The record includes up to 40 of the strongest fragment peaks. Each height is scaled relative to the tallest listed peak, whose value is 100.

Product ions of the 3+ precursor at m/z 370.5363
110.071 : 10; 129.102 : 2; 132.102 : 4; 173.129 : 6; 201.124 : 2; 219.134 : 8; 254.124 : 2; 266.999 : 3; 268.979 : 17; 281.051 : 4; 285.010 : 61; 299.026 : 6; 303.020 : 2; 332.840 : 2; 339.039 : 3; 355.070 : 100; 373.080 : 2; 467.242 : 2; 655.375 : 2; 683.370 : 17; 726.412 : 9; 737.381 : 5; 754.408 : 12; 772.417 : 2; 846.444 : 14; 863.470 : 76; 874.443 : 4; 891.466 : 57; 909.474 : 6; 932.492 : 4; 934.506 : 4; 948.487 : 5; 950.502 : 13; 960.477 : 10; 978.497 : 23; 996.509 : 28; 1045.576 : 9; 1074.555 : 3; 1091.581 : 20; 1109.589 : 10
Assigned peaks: 132.10 -> y1 +L; 219.13 -> y2 +S; 683.37 -> b5; 754.41 -> b6 +A; 891.47 -> b7 +H; 978.50 -> b8 +S; 201.12 -> y2-18; 254.12 -> b2-17; 737.38 -> b6-17; 874.44 -> b7-17; 655.38 -> a5; 726.41 -> a6; 863.47 -> a7; 950.50 -> a8; 1109.59 -> parent; 110.07 -> Imm-H
Peptide: NRQQRAHSL [99%]
Mods: none
Formula: C44H76N20O14
Precursor mass error: +1.9 ppm
Protein match: Death domain-associated protein 6 (DAXX, Q9UER7)
Location: 90-98
Protein's organism: Homo sapiens
Precursor neutral mass: 1108.587 Da

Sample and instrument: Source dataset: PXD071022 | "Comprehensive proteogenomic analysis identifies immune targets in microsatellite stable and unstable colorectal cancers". Organism(s): Homo sapiens. Experimental condition: material: primary tumor tissue (colon); clinical group: colorectal adenocarcinoma; extract: HLA class I peptides (W6/32 immunoprecipitation). Protease treatment was omitted before the peptides were measured. The instrument used was Orbitrap Ascend.